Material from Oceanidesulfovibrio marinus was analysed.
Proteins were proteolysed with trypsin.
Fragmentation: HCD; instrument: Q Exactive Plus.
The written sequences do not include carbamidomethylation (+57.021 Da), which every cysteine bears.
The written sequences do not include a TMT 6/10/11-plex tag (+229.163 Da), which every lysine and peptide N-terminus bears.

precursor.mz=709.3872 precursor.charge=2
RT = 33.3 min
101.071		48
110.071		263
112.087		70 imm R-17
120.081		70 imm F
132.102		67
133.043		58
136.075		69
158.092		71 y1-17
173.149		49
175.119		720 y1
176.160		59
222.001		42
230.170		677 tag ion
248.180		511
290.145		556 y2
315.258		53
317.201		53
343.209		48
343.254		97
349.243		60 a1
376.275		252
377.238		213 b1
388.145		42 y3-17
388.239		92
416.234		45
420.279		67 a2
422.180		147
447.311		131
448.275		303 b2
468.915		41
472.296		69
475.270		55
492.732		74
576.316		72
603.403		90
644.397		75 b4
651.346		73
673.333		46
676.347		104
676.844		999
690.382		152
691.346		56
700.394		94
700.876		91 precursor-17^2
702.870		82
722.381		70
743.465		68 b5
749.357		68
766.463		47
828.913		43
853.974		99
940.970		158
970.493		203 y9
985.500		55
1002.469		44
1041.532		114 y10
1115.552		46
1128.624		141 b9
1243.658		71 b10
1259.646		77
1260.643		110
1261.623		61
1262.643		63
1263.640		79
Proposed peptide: FAPVVNGVDDR
Estimated probability: 99%
Alternative assignments: none
Molecular formula: C60[13C]4H101N16[15N]O19; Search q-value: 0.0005